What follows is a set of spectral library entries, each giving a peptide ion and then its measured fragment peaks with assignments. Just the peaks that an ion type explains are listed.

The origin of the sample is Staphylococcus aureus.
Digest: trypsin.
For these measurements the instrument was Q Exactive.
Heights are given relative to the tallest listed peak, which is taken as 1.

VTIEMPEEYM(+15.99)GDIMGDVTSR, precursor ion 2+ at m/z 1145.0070
183.1126:0.142 = b2-H2O+
201.1231:0.246 = b2+
215.1381:0.174 = int(TI)
296.1963:0.514 = b3-H2O+
344.1803:0.274 = int(TIE)
356.1438:0.205 = int(PEE)
363.1966:0.257 = y3+
374.1734:0.278 = int(IEM)
443.2496:0.536 = b4+
462.2667:0.394 = y4+
519.2065:0.282 = int(PEEY)
556.2754:0.344 = b5-H2O+
634.3158:0.466 = y6+
666.2449:0.227 = int(PEEYM(+15.99))
765.3544:0.293 = y7+
878.4390:0.428 = y8+
1050.4862:0.747 = y10+
1197.5262:0.321 = y11+
1360.5798:0.264 = y12+
1651.7311:0.585 = y15-CH4SO+
1715.7261:1.000 = y15+
1846.7650:0.446 = y16+
Assignment confidence: 99%

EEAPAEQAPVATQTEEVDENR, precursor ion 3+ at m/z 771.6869
141.1017:0.095 = int(AP-CO)
169.0966:0.161 = int(AP)
169.1329:0.187 = int(PV-CO)
175.1185:0.093 = y1+
197.1280:0.152 = int(PV)
230.1129:0.142 = int(TQ)
241.0812:0.193 = b2-H2O+
259.0912:0.286 = b2+
268.1646:0.195 = int(APV)
289.1609:0.266 = y2+
298.1385:0.390 = int(EAP)
312.1180:0.203 = b3-H2O+
329.1440:0.087 = int(AEQ)
360.1385:0.104 = int(TEE)
369.1763:0.095 = int(EAPA)
400.1842:0.061 = int(AEQA)
402.1968:0.063 = int(ATQT)
409.1701:0.090 = b4-H2O+
418.2029:0.390 = y3+
426.1968:0.343 = int(PAEQ)
480.2077:0.181 = b5-H2O+
497.2349:0.407 = int(PAEQA)
497.2691:0.061 = int(PVATQ)
533.2300:0.583 = y4+
609.2490:0.064 = b6-H2O+
627.2614:0.141 = b6+
632.2971:0.551 = y5+
755.3179:0.196 = b7+
761.3407:0.578 = y6+
808.3442:0.270 = b8-H2O+
826.3543:0.534 = b8+
890.3832:0.631 = y7+
991.4305:1.000 = y8+
1093.5085:0.089 = b11+
1101.4789:0.142 = y9-H2O+
1102.4625:0.182 = y9-NH3+
1119.4844:0.346 = y9+
1202.5250:0.214 = y10-H2O+
1220.5391:0.335 = y10+
1273.5574:0.090 = y11-H2O+
1274.5675:0.107 = y11-H2O+ M+1
1291.5756:0.240 = y11+
1469.6853:0.132 = y13-H2O+
1487.6975:0.262 = y13+
1540.7234:0.067 = y14-H2O+
1966.9097:0.087 = y18-NH3+
Assignment confidence: 99%